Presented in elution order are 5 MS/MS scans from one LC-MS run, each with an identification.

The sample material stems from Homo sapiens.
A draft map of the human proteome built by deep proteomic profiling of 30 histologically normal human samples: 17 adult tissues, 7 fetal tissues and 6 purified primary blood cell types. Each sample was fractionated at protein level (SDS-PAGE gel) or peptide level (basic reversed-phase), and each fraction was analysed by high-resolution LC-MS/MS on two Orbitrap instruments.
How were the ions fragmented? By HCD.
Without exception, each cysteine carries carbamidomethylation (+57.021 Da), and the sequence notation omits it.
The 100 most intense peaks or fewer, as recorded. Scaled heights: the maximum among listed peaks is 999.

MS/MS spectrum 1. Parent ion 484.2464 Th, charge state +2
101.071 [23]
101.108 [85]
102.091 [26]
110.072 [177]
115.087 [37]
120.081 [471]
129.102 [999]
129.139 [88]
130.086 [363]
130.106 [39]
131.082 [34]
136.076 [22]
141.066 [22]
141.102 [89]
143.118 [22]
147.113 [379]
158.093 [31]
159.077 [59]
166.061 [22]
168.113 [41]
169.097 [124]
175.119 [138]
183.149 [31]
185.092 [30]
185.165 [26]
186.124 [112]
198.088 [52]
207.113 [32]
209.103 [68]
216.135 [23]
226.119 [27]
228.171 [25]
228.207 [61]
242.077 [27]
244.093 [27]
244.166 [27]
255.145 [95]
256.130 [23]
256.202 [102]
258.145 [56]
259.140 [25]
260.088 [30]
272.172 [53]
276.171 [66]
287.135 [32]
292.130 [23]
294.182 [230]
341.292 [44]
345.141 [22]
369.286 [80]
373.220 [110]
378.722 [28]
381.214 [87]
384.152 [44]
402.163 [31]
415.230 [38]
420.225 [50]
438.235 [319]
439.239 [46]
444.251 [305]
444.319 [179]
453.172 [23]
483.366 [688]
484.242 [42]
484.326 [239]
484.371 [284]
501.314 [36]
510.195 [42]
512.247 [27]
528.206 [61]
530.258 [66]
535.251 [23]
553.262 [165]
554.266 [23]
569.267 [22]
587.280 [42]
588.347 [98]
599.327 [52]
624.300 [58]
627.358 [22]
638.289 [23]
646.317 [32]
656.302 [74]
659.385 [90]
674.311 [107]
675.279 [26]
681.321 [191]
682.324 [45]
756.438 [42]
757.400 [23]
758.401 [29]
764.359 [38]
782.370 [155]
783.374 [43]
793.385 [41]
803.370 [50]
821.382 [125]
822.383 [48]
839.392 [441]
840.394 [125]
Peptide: KGTGAN(deam)GSFK
Confidence: confident, 99%
Matched peaks: 101.11 is a1 | 120.08 is immonium F | 129.10 is y1-H2O | 130.09 is y1-NH3 | 130.11 is y1-H2O isotope | 131.08 is internal GT-CO | 141.07 is internal GT-H2O | 147.11 is y1 | 159.08 is internal GT | 168.11 is b2-H2O | 169.10 is b2-NH3 | 186.12 is b2 | 242.08 is internal N(deam)GS-H2O | 244.09 is internal GAN(deam) | 260.09 is internal N(deam)GS | 276.17 is y2-H2O | 287.14 is internal GTGA | 292.13 is internal GSF | 294.18 is y2 | 345.14 is internal TGAN(deam) | 381.21 is y3 | 415.23 is b5 | 420.23 is y4-H2O | 438.24 is y4 | 439.24 is y4 isotope | 512.25 is b6-H2O | 530.26 is b6 | 535.25 is y5-H2O | 553.26 is y5 | 554.27 is y5 isotope | 569.27 is b7-H2O | 587.28 is b7 | 624.30 is y6 | 646.32 is a8 | 656.30 is b8-H2O | 674.31 is b8 | 681.32 is y7 | 682.32 is y7 isotope | 764.36 is y8-H2O | 782.37 is y8 | 783.37 is y8 isotope | 793.39 is a9 | 803.37 is b9-H2O | 821.38 is b9 | 822.38 is b9 isotope | 839.39 is y9 | 840.39 is y9 isotope

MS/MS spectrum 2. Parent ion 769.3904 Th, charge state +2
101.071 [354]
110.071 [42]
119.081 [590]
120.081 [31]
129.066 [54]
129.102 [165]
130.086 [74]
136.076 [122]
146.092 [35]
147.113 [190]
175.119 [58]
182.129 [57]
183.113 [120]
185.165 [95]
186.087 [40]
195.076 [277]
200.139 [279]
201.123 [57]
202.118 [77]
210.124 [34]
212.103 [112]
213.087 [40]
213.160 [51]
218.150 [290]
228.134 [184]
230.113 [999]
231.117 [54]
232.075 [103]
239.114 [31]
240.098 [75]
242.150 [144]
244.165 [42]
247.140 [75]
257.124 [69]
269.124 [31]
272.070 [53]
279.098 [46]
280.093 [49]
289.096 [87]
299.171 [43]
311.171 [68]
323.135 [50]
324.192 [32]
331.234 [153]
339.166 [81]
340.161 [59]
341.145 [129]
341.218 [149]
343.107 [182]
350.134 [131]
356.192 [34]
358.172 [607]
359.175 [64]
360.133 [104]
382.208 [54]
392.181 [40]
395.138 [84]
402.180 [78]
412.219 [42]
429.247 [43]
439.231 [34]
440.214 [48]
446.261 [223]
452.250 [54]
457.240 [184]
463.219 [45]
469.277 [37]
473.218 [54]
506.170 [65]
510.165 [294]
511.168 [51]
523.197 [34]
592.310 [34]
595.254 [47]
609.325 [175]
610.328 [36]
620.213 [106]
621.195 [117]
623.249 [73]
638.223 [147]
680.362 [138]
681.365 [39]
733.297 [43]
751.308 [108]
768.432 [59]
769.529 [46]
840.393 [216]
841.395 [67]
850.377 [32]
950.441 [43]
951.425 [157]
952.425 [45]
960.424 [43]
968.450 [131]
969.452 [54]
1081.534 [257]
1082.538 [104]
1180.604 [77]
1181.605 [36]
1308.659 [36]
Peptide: TQQVIQCAYDIAK
Confidence: confident, 99%
Matched peaks: 101.07 is immonium Q | 129.10 is y1-H2O | 130.09 is y1-NH3 | 136.08 is immonium Y | 147.11 is y1 | 185.17 is internal VI-CO | 200.14 is y2-H2O | 201.12 is y2-NH3 | 202.12 is a2 | 212.10 is b2-H2O | 213.09 is b2-NH3 | 213.16 is internal VI | 218.15 is y2 | 228.13 is internal QV | 230.11 is b2 | 231.12 is b2 isotope | 232.08 is internal CA | 242.15 is internal IQ | 257.12 is internal QQ | 279.10 is internal YD | 289.10 is internal QC | 331.23 is y3 | 340.16 is b3-H2O | 341.15 is b3-NH3 | 341.22 is internal QVI | 350.13 is internal AYD | 356.19 is internal QQV | 358.17 is b3 | 359.18 is b3 isotope | 360.13 is internal QCA | 392.18 is internal YDI | 395.14 is internal CAY | 402.18 is internal IQC | 429.25 is a4 | 439.23 is b4-H2O | 440.21 is b4-NH3 | 446.26 is y4 | 457.24 is b4 | 463.22 is internal AYDI | 469.28 is internal QQVI | 473.22 is internal IQCA | 510.17 is internal CAYD | 511.17 is internal CAYD isotope | 523.20 is internal QCAY | 609.33 is y5 | 610.33 is y5 isotope | 680.36 is y6 | 681.37 is y6 isotope | 840.39 is y7 | 841.40 is y7 isotope | 950.44 is y8-H2O | 951.43 is y8-NH3 | 952.43 is y8-NH3 isotope | 968.45 is y8 | 969.45 is y8 isotope | 1081.53 is y9 | 1082.54 is y9 isotope | 1180.60 is y10 | 1181.61 is y10 isotope | 1308.66 is y11

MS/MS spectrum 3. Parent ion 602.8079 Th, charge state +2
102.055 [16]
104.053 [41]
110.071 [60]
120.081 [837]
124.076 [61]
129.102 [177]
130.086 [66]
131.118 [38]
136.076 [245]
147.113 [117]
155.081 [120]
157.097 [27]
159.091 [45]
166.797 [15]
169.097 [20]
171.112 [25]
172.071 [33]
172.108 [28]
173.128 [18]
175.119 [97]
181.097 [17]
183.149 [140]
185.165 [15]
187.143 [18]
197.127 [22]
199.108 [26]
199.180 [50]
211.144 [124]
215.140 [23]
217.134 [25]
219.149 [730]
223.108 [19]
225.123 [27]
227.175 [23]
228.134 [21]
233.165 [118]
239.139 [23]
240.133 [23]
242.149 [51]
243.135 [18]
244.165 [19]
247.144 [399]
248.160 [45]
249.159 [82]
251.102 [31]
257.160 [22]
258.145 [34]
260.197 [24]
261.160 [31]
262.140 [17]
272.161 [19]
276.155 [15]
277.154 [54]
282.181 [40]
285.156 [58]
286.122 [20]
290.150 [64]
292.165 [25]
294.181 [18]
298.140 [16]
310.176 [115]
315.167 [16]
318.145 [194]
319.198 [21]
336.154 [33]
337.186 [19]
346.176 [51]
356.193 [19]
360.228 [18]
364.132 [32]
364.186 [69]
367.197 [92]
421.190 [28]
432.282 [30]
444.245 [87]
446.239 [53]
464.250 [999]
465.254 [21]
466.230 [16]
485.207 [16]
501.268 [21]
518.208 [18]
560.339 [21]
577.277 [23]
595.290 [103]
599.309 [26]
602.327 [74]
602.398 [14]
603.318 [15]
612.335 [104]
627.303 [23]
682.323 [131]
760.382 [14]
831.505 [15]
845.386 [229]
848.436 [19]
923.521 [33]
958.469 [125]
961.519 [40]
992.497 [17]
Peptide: VFIYSMPGYK
Confidence: confident, 99%
Matched peaks: 104.05 is immonium M | 120.08 is immonium F | 129.10 is y1-H2O | 130.09 is y1-NH3 | 136.08 is immonium Y | 147.11 is y1 | 155.08 is internal PG | 219.15 is a2 | 223.11 is internal YS-CO | 233.17 is internal FI-CO | 247.14 is b2 | 249.16 is internal IY-CO | 251.10 is internal YS | 261.16 is internal FI | 277.15 is internal IY | 286.12 is internal MPG | 292.17 is y2-H2O | 310.18 is y2 | 318.15 is internal PGY | 346.18 is internal IYS-H2O | 360.23 is b3 | 364.19 is internal IYS | 367.20 is y3 | 446.24 is y4-H2O | 464.25 is y4 | 465.25 is y4 isotope | 595.29 is y5 | 682.32 is y6 | 845.39 is y7 | 958.47 is y8

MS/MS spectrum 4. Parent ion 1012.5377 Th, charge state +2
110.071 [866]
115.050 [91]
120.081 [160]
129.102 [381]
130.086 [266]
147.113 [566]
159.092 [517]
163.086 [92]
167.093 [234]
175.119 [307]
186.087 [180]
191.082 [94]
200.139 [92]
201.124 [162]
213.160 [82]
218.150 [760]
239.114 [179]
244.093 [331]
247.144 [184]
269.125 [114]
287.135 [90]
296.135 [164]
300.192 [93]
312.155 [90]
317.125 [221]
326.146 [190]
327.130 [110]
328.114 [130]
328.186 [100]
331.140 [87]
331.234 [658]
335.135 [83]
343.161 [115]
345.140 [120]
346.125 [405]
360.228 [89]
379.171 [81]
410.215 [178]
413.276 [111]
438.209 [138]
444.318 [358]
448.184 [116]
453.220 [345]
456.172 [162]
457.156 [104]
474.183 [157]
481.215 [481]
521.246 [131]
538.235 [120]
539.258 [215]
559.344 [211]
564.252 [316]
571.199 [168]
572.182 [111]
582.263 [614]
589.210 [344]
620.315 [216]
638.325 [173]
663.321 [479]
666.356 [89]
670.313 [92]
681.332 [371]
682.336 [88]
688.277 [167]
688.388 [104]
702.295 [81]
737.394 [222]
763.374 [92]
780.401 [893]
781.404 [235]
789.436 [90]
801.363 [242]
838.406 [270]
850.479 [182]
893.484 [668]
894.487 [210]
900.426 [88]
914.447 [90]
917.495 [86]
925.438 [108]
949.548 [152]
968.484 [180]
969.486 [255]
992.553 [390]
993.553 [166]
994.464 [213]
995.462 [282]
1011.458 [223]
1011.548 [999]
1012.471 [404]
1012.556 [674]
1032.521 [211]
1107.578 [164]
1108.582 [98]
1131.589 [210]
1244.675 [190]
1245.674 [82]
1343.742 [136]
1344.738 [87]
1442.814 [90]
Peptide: (carb)-AATGHTVVLVDQTEDILAK
Confidence: confident, 99%
Matched peaks: 110.07 is immonium H | 115.05 is b1 | 129.10 is y1-H2O | 130.09 is y1-NH3 | 147.11 is y1 | 186.09 is b2 | 200.14 is y2-H2O | 201.12 is y2-NH3 | 213.16 is internal VL | 218.15 is y2 | 239.11 is internal HT | 244.09 is internal DQ | 269.13 is b3-H2O | 287.14 is b3 | 296.14 is internal TGH | 300.19 is internal TVV | 326.15 is b4-H2O | 327.13 is internal DQT-H2O | 328.11 is internal TED-H2O | 328.19 is internal LVD | 331.23 is y3 | 343.16 is internal VDQ | 345.14 is internal DQT | 346.13 is internal TED | 413.28 is internal TVVL | 444.32 is y4 | 453.22 is a5 | 474.18 is internal DQTE | 481.22 is b5 | 559.34 is y5 | 564.25 is b6-H2O | 582.26 is b6 | 663.32 is b7-H2O | 681.33 is b7 | 682.34 is b7 isotope | 688.39 is y6 | 780.40 is b8 | 781.40 is b8 isotope | 789.44 is y7 | 893.48 is b9 | 894.49 is b9 isotope | 917.50 is y8 | 992.55 is b10 | 993.55 is b10 isotope | 1032.52 is y9 | 1107.58 is b11 | 1108.58 is b11 isotope | 1131.59 is y10 | 1244.68 is y11 | 1245.67 is y11 isotope | 1343.74 is y12 | 1344.74 is y12 isotope | 1442.81 is y13

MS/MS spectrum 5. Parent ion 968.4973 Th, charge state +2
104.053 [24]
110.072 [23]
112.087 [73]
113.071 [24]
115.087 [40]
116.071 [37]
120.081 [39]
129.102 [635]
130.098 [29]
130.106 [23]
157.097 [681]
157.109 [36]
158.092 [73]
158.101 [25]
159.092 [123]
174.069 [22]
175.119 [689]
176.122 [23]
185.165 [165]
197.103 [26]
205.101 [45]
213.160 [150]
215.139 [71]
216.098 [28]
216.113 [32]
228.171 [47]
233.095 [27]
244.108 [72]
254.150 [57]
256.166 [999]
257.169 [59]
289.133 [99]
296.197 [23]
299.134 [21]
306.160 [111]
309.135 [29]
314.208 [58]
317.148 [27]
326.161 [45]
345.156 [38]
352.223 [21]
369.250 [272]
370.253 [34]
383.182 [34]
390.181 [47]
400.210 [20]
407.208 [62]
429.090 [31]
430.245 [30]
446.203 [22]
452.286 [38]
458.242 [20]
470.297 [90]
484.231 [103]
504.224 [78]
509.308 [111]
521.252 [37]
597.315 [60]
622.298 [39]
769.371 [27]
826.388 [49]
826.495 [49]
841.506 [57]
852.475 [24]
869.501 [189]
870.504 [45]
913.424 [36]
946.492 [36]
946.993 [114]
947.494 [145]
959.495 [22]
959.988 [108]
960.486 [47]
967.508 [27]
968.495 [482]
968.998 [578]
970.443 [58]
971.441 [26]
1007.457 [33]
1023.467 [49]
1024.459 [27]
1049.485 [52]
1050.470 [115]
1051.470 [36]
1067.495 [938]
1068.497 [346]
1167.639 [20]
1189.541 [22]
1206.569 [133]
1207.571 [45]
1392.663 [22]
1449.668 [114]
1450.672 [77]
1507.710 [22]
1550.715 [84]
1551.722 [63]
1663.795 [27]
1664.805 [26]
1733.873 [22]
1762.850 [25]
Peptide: (carb)-IVLTGWRPGSGFTNTMR
Confidence: confident, 99%
Matched peaks: 104.05 is immonium M | 112.09 is immonium R-NH3 | 120.08 is immonium F | 129.10 is a1 | 130.11 is a1 isotope | 157.10 is b1 | 157.11 is y1-H2O | 158.09 is y1-NH3 | 158.10 is b1 isotope | 159.09 is immonium W | 175.12 is y1 | 176.12 is y1 isotope | 185.17 is internal VL-CO | 205.10 is internal TM-CO | 213.16 is internal VL | 215.14 is internal LT | 216.10 is internal TN | 216.11 is internal GW-CO | 228.17 is a2 | 233.10 is internal TM | 244.11 is internal GW | 256.17 is b2 | 257.17 is b2 isotope | 289.13 is y2-NH3 | 296.20 is internal VLT-H2O | 299.13 is internal PGSG | 306.16 is y2 | 314.21 is internal VLT | 317.15 is internal TNT | 345.16 is internal TGW | 369.25 is b3 | 370.25 is b3 isotope | 390.18 is y3-NH3 | 400.21 is internal GWR | 407.21 is y3 | 446.20 is internal PGSGF | 452.29 is b4-H2O | 458.24 is internal LTGW | 470.30 is b4 | 504.22 is y4-NH3 | 509.31 is b5-H2O | 521.25 is y4 | 622.30 is y5 | 769.37 is y6 | 826.39 is y7 | 841.51 is a7 | 852.48 is b7-NH3 | 869.50 is b7 | 870.50 is b7 isotope | 913.42 is y8 | 959.50 is precursor-H2O 2+ | 959.99 is precursor-NH3 2+ | 960.49 is precursor-NH3 2+ isotope | 968.50 is precursor 2+ | 969.00 is precursor 2+ isotope | 970.44 is y9 | 971.44 is y9 isotope | 1049.49 is y10-H2O | 1050.47 is y10-NH3 | 1051.47 is y10-NH3 isotope | 1067.50 is y10 | 1068.50 is y10 isotope | 1167.64 is b11 | 1206.57 is y11-NH3 | 1207.57 is y11-NH3 isotope | 1449.67 is y13-NH3 | 1450.67 is y13-NH3 isotope | 1550.72 is y14-NH3 | 1551.72 is y14-NH3 isotope | 1663.80 is y15-NH3 | 1664.81 is y15-NH3 isotope